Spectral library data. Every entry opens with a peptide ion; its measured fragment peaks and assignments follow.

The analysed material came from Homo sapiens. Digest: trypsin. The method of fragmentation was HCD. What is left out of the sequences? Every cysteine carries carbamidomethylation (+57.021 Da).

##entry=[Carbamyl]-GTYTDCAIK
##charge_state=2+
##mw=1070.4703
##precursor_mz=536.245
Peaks
[84.0454]=10
[84.0818]=24 "imm K-NH3"
[86.0612]=3
[86.0975]=40 "imm L/I"
[96.0452]=2
[101.0355]=7 "b1"
[101.0718]=8
[102.0559]=2
[110.0721]=6
[113.0717]=12
[115.0875]=2
[120.0816]=4
[129.1030]=32 "y1-H2O"
[130.0870]=29 "y1-NH3"
[131.0819]=7
[133.0439]=5 "imm C(cam)"
[136.0763]=100 "imm Y"
[141.0664]=8
[143.1184]=10
[147.1134]=52 "y1"
[149.0458]=2
[156.0775]=15
[157.0978]=3
[157.1345]=2
[158.0933]=2
[159.0773]=7
[162.0920]=5
[167.0561]=10
[171.1133]=3
[174.0882]=8 "a2"
[175.1199]=7
[184.0725]=6 "b2-H2O"
[192.1032]=3
[202.0846]=17 "b2"
[204.1357]=2
[215.1402]=5
[217.0824]=3 "internal TD"
[219.1133]=5
[223.0652]=2
[228.1353]=5
[232.0757]=7 "internal CA"
[234.1452]=3
[237.1241]=15 "internal TY-CO"
[239.0962]=2
[243.1345]=3
[244.1663]=2
[247.1081]=3 "internal TY-H2O"
[256.0934]=7
[260.1272]=3
[260.1976]=15 "y2"
[265.1187]=5 "internal TY"
[276.0680]=3 "internal DC"
[276.1353]=24
[278.1150]=2
[281.0536]=2
[286.1052]=5
[299.0627]=28
[302.1140]=3
[303.2040]=3
[304.1312]=6
[310.1773]=8
[317.2191]=2
[319.1411]=18
[321.1562]=3
[331.2350]=8 "y3"
[344.9772]=4
[345.1596]=5 "internal CAI"
[347.1030]=10 "internal DCA"
[347.1382]=3 "b3-H2O"
[357.1418]=14
[359.0305]=4
[377.1129]=7 "internal TDC"
[381.2186]=3
[415.0379]=6
[416.2874]=4
[430.1406]=2
[442.7476]=3
[448.1485]=14 "internal TDCA"
[448.7155]=3
[449.1591]=2
[459.2949]=3
[466.2031]=3
[491.2661]=20 "y4"
[494.3001]=8
[496.7329]=3
[502.1961]=2
[505.7359]=7
[520.2050]=2
[533.2421]=2
[545.3409]=2
[561.2364]=4
[596.2160]=6
[606.2938]=16 "y5"
[707.3416]=38 "y6"
[717.3259]=4
[730.4294]=3
[751.2737]=4
[774.4356]=2
[852.3949]=2 "y7-H2O"
[870.4053]=9 "y7"
Match probability: 0.99

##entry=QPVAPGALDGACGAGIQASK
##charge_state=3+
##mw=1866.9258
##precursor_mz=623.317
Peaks
[101.0716]=20 "a1"
[102.0554]=7
[110.0719]=13
[116.0167]=5
[120.0812]=44
[127.0501]=8
[129.0659]=10 "internal GA"
[129.1025]=37 "y1-H2O"
[130.0864]=9 "y1-NH3"
[133.0432]=64 "imm C(cam)"
[136.0760]=18
[143.1180]=7 "internal VA-CO"
[147.1134]=20 "y1"
[155.0814]=7 "internal PG"
[157.1338]=6
[159.0762]=5 "internal AS"
[159.0918]=7
[171.1126]=7 "internal VA"
[173.0562]=10 "internal DG"
[173.1297]=8
[175.1190]=8
[177.1023]=7
[198.0869]=9
[201.1230]=9 "internal LD-CO"
[209.0925]=6 "b2-NH3"
[216.1333]=8 "y2-H2O"
[217.0821]=5
[218.0602]=10 "internal CG"
[226.1189]=19 "b2"
[229.1183]=21 "internal LD"
[234.1452]=27 "y2"
[242.1496]=6 "internal IQ"
[243.1082]=6
[244.0938]=9 "internal DGA"
[250.1189]=14
[280.1655]=21
[286.1391]=15 "internal LDG"
[287.1369]=6 "internal QAS"
[289.0966]=17 "internal GAC"
[299.1725]=9 "internal GIQ"
[305.1822]=29 "y3"
[308.1597]=11 "b3-NH3"
[311.1713]=14
[325.1863]=8 "b3"
[339.2028]=6 "internal PGAL"
[351.2034]=10
[367.7137]=11
[370.2079]=6 "internal AGIQ"
[378.2132]=16 "b4-H2O"
[379.1977]=22 "b4-NH3"
[396.2256]=16 "b4"
[415.2303]=8 "y4-H2O"
[416.2151]=15 "y4-NH3"
[425.2277]=12
[433.2416]=33 "y4"
[437.2160]=9 "y9-H2O^2"
[437.7119]=7 "y9-NH3^2"
[444.7314]=7
[446.2215]=31 "y9^2"
[453.7391]=10
[454.2333]=34 "internal PGALD"
[457.2457]=5
[466.2494]=6
[480.2523]=5
[489.2552]=10
[511.2529]=13 "internal PGALDG"
[533.2726]=16 "b6-NH3"
[544.2662]=6
[546.3259]=11 "y5"
[550.2960]=8 "b6"
[582.2843]=10
[603.3432]=80 "y6"
[604.3353]=27
[605.3183]=8
[619.2933]=6
[621.3365]=61 "b7"
[645.3256]=5
[648.9775]=5
[674.3851]=29 "y7"
[705.6667]=10
[710.3516]=8
[716.4031]=7 "b8-H2O"
[724.6757]=31
[731.4059]=100 "y8"
[734.4206]=12 "b8"
[736.8638]=10 "y16^2"
[759.4227]=9
[831.4415]=8 "b9-H2O"
[840.3867]=8
[849.4454]=6 "b9"
[874.4077]=7 "y9-NH3"
[888.4532]=14 "b10-H2O"
[891.4367]=69 "y9"
[906.4695]=24 "b10"
[959.4940]=13 "b11-H2O"
[962.4678]=7 "y10"
[969.4396]=9
[977.5137]=15 "b11"
[1019.4958]=10 "y11"
[1134.5111]=8
Match probability: 0.99

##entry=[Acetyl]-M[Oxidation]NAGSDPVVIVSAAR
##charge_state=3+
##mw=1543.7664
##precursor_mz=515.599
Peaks
[111.8327]=8
[111.8395]=4
[112.0778]=3
[112.7127]=2
[122.7625]=3
[141.0664]=5
[148.0434]=3
[158.0933]=18 "y1-NH3"
[162.0593]=6 "a1"
[167.6424]=3
[169.1338]=10 "internal PV-CO"
[175.1199]=23 "y1"
[185.1659]=20 "internal VI-CO"
[186.0883]=23 "internal NA"
[190.0542]=68 "b1"
[197.1292]=10 "internal PV"
[213.1606]=8 "internal VI"
[227.1795]=4
[229.1315]=6 "y2-NH3"
[246.1580]=6 "y2"
[254.1594]=5
[266.5474]=4
[304.0969]=51 "b2"
[317.1940]=8 "y3"
[375.1346]=26 "b3"
[375.9526]=4
[404.2276]=74 "y4"
[428.1427]=5
[432.1585]=5 "b4"
[445.1718]=7
[447.3300]=21
[456.2878]=5 "y9^2"
[503.2954]=100 "y5"
[616.3789]=76 "y6"
[696.3708]=5
[715.4476]=68 "y7"
[723.3351]=6
[911.5724]=22 "y9"
Match probability: 0.99